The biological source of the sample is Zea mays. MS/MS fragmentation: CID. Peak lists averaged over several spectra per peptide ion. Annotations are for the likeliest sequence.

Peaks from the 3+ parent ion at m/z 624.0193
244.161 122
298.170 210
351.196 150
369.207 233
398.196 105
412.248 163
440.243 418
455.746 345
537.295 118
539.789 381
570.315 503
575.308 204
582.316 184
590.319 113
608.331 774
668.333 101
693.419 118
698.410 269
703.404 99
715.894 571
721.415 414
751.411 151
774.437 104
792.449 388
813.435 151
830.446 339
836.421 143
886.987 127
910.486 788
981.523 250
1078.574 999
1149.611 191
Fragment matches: 244.161 = y2 +PK, 570.315 = y6, 698.410 = y7 +K, 813.435 = y8 +D, 910.486 = y9 +P, 455.746 = y9²⁺, 981.523 = y10 +A, 1078.574 = y11 +P, 539.789 = y11²⁺, 1149.611 = y12 +A, 575.308 = y12²⁺, 715.894 = y15²⁺ +PAL, 751.411 = y16²⁺ +A, 830.446 = y18²⁺ +SA, 886.987 = y19²⁺ +L, 298.170 = b3 +PLS, 369.207 = b4 +A, 440.243 = b5 +A, 537.295 = b6 +P, 608.331 = b7 +A, 721.415 = b8 +L, 792.449 = b9 +A, 351.196 = b4-H2O, 590.319 = b7-H2O, 703.404 = b8-H2O, 774.437 = b9-H2O, 412.248 = a5, 693.419 = a8
Shortlist:
#1 PLSAAPALAPAPDKPASAPK (confidence 99%)
Mods: none | Formula: C85H140N22O25 | Matched intensity: 94% | Bonds covered: 15 of 19 | Order not fixed by the main ion series: P15-A18, P19-K20